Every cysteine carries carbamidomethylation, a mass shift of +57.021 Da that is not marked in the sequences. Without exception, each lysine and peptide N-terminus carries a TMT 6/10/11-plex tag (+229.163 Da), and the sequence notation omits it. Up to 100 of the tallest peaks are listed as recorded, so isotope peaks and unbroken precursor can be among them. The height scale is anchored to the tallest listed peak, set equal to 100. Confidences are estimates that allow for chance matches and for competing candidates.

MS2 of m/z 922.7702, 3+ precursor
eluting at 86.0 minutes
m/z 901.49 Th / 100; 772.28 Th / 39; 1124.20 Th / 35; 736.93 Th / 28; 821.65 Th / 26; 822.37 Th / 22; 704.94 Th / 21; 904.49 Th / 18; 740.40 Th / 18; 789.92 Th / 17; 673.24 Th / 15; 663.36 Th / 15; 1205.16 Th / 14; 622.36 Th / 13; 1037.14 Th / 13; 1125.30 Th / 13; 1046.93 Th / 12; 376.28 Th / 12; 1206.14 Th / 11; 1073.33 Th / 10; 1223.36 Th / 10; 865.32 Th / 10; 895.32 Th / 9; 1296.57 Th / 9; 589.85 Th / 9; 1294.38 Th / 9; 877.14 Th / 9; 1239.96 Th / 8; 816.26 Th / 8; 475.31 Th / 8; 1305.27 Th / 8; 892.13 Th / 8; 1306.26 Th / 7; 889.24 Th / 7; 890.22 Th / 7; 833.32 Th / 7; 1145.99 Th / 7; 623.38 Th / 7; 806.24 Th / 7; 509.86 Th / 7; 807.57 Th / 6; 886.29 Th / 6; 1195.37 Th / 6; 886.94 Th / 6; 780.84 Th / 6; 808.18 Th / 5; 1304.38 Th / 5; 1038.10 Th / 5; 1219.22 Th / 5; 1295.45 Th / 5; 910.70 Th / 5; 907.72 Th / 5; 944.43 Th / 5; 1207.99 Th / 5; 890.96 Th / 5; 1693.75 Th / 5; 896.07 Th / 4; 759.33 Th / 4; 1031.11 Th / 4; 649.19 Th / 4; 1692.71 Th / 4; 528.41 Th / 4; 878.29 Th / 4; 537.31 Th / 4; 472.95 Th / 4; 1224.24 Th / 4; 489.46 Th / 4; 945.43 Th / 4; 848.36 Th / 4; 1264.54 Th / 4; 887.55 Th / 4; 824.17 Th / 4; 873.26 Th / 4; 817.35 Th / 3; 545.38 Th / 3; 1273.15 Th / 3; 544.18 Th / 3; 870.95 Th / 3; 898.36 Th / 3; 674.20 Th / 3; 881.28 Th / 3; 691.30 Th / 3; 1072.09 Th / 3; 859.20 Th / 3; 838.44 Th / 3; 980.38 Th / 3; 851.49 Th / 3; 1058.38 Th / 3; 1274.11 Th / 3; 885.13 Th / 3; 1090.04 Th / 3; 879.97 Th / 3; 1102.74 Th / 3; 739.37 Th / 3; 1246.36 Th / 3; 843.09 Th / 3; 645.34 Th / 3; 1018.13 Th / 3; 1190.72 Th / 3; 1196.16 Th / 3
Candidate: KACAECFM(+15.99)AVSCATCQEIR
ID confidence: 99%
Lower-ranked matches: none found
Molecular formula: C107[13C]8H190N30[15N]2O36S5; Monoisotopic mass: 2765.2833 Da; Precursor mass error: +2.0 ppm; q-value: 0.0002; Source protein: Serine/threonine-protein phosphatase 4 regulatory subunit 1 (PPP4R1, Q8TF05); Residues: 270-288; Taxon: Homo sapiens; Stretches of unproven order: K1-A4, E5-C6, C15-E17
Matched peaks: 772.28 is b9++, 1124.20 is y9+, 736.93 is b8++, 821.65 is b10++, 704.94 is y5+, 663.36 is b7++, 1037.14 is y8+, 1125.30 is y9+ iso1, 1223.36 is y10+, 865.32 is b11++, 1296.57 is b18++, 589.85 is b6++, 1294.38 is y11+, 877.14 is y7+, 1239.96 is b17++, 889.24 is b4+, 806.24 is y6+, 1038.10 is y8+ iso1, 1295.45 is y11+ iso1, 878.29 is y7+ iso1, 1224.24 is y10+ iso1, 859.20 is y7-H2O+

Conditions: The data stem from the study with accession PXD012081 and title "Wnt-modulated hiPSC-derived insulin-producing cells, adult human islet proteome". Source organism: Homo sapiens. The sample: run type: fraction series; material: hiPSC-derived pancreatic endocrine cells and adult pancreatic islets (mixed in TMT pool); extract: basic pH reversed-phase peptide fraction. Enzyme: trypsin. Spectra from Orbitrap Fusion, fragmentation method CID. Expect fragment mass errors of up to 0.5 m/z.